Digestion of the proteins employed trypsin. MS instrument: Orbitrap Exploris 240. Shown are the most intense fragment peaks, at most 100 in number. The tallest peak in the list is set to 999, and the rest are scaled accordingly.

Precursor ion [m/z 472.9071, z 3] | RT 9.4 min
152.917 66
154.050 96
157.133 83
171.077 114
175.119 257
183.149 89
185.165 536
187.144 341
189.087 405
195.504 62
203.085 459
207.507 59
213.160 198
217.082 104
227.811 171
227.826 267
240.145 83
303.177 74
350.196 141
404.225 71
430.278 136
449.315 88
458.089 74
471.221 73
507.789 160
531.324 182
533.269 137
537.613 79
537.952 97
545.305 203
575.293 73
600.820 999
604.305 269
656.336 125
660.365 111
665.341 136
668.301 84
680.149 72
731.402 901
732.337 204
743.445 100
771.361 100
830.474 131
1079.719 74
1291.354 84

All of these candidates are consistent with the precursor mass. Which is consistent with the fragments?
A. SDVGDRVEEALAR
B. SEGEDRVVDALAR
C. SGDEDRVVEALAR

B
Matched b and y ions by option: 3 for A, 8 for B and 3 for C.

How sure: 99%
Assigned peaks: 175.119 is y1; 189.087 is a2; 217.082 is b2; 430.278 is y4; 507.789 is y9++; 545.305 is y5; 600.820 is y11++; 656.336 is y12-H2O++; 665.341 is y12++; 743.445 is y7